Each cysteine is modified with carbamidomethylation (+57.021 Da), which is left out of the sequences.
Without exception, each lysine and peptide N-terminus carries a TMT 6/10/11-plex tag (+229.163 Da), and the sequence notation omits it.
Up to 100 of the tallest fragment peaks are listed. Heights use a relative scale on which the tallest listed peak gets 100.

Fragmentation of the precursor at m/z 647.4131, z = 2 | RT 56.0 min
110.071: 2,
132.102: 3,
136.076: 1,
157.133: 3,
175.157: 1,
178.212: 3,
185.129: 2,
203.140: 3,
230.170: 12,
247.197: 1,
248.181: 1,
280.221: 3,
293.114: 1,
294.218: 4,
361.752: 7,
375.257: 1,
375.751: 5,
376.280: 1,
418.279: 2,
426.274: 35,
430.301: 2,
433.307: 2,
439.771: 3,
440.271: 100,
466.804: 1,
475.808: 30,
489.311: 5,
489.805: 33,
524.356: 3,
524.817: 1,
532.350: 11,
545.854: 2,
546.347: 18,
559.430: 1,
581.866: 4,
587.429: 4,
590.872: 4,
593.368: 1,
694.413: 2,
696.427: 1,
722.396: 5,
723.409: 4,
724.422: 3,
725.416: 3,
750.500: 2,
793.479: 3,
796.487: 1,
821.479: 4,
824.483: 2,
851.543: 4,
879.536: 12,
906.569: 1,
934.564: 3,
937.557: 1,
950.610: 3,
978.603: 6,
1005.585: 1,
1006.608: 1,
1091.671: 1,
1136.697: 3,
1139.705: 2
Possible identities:
  KYEVLAL | 0.99
Matched intensity: 28%
Bond coverage: 5 of 6
Source protein: Calsequestrin-1 (Casq1, O09165)
Position in protein: 63-69
Termini: one end was not made by the enzyme
Residues the ladder does not order: Y2-E3
Assigned peaks:
ion	m/z
y1	132.102
Imm-Y	136.076
y2-H2O	185.129
y2	203.140
tag ion	230.170
b4 2+	489.805
b5 2+	546.347
a1	559.430
b6 2+	581.866
b1	587.429
a3	851.543
b3	879.536
a4	950.610
b4	978.603

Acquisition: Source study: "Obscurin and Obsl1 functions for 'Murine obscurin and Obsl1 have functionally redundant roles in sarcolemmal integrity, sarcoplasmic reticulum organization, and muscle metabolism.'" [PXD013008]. Species sampled: Mus musculus. Sample details: run type: fraction series; material: soleus muscle. Digestion of the proteins employed trypsin. Spectra were recorded on LTQ Orbitrap Elite using HCD fragmentation.